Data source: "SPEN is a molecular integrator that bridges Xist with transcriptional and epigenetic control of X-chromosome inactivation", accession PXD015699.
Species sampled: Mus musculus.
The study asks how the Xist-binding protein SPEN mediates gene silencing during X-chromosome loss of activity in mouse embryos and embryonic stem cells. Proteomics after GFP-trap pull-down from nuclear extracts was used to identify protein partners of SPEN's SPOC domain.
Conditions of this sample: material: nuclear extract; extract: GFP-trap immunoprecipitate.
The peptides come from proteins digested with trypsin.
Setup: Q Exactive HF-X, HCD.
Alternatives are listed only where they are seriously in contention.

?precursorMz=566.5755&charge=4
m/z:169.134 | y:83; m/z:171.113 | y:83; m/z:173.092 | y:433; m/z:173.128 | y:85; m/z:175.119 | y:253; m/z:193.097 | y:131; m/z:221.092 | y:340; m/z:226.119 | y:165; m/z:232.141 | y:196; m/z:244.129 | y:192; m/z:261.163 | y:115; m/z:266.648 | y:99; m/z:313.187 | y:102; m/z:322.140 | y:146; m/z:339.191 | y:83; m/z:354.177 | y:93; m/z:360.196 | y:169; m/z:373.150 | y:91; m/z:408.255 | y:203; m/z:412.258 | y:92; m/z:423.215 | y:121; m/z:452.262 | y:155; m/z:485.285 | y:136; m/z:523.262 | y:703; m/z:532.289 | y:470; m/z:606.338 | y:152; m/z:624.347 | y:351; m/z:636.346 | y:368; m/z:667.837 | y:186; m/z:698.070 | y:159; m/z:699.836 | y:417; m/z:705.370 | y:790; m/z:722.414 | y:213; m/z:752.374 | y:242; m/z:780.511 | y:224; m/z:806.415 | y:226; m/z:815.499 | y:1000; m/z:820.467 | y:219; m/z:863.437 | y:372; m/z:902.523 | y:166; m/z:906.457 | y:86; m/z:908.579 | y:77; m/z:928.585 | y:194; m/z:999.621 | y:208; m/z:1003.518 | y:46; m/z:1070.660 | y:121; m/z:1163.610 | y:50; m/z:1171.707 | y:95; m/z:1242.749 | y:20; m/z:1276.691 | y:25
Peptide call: ATPRPTPVNSATAALPSKVKEK - 90%
Mods: none; Calculated monoisotopic mass: 2262.2696 Da; Error: +1.5 ppm; Bond coverage: 9 of 21; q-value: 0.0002; Protein match: Treacle protein (Tcof1, O08784); Taxon: Mus musculus; Order taken from the database: A1-T2, P3-T6, P7-V8, N9-S10, P16-K22
Peak assignments: b2 at 173.092, internal ATA-H2O at 226.119, internal ATA at 244.129, internal PSK at 313.187, y7²⁺ at 408.255, internal PSKV at 412.258, internal TPRP at 452.262, b6-H2O at 606.338, b6 at 624.347, y14²⁺ at 722.414, y7 at 815.499, b8 at 820.467, y8 at 928.585, y9 at 999.621, y10 at 1070.660, y11 at 1171.707, y12 at 1242.749